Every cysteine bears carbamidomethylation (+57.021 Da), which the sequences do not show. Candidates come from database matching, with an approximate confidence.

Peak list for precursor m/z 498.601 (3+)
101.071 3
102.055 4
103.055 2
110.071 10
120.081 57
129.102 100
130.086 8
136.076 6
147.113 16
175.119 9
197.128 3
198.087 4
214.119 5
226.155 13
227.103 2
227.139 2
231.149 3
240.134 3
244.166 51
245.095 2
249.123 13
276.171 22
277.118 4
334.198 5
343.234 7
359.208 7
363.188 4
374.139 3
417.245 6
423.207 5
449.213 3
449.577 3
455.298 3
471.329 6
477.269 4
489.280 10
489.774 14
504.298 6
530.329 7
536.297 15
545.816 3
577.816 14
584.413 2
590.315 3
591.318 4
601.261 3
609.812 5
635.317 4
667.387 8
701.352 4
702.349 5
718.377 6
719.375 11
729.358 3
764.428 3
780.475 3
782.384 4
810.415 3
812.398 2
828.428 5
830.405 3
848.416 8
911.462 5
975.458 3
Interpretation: FKM[+15.9949]PEM[+15.9949]NIKVPK
Estimated confidence: high
Alternative assignments: none
Mods: oxidation on M3 and oxidation on M6 | Molecular formula: C67H112N16O18S2 | Bond coverage: 8 of 11 | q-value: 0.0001 | Source protein: Neuroblast differentiation-associated protein AHNAK (AHNAK, Q09666) | Taxon: Homo sapiens | Observed mass: 1492.781 Da
Annotation:
101.071 3 n/a
102.055 4 imm. E
103.055 2 n/a
110.071 10 n/a
120.081 57 imm. F
129.102 100 y1-H2O
130.086 8 y1-NH3
136.076 6 n/a
147.113 16 y1
175.119 9 n/a
197.128 3 n/a
198.087 4 n/a
214.119 5 n/a
226.155 13 y2-H2O
227.103 2 n/a
227.139 2 y2-NH3
231.149 3 n/a
240.134 3 n/a
244.166 51 y2
245.095 2 n/a
249.123 13 n/a
276.171 22 b2
277.118 4 n/a
334.198 5 n/a
343.234 7 y3
359.208 7 b3-CH4SO
363.188 4 n/a
374.139 3 internal-M[+15.9949]PE
417.245 6 n/a
423.207 5 b3
449.213 3 n/a
449.577 3 y11+++
455.298 3 internal-NIKV
471.329 6 y4
477.269 4 precursor-CH4SO+++
489.280 10 n/a
489.774 14 n/a
504.298 6 y9-CH4SO++
530.329 7 n/a
536.297 15 y9++
545.816 3 n/a
577.816 14 y10-CH4SO++
584.413 2 y5
590.315 3 n/a
591.318 4 n/a
601.261 3 internal-PEM[+15.9949]NI
609.812 5 y10++
635.317 4 n/a
667.387 8 n/a
701.352 4 n/a
702.349 5 n/a
718.377 6 n/a
719.375 11 n/a
729.358 3 internal-PEM[+15.9949]NIK
764.428 3 n/a
780.475 3 n/a
782.384 4 n/a
810.415 3 n/a
812.398 2 n/a
828.428 5 n/a
830.405 3 n/a
848.416 8 n/a
911.462 5 n/a
975.458 3 n/a

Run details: Sample species: Homo sapiens. Sample details: material: right atrium biopsy; clinical group: mitral valve regurgitation; fraction: 6. Protease used: trypsin. Acquired on Q Exactive with HCD.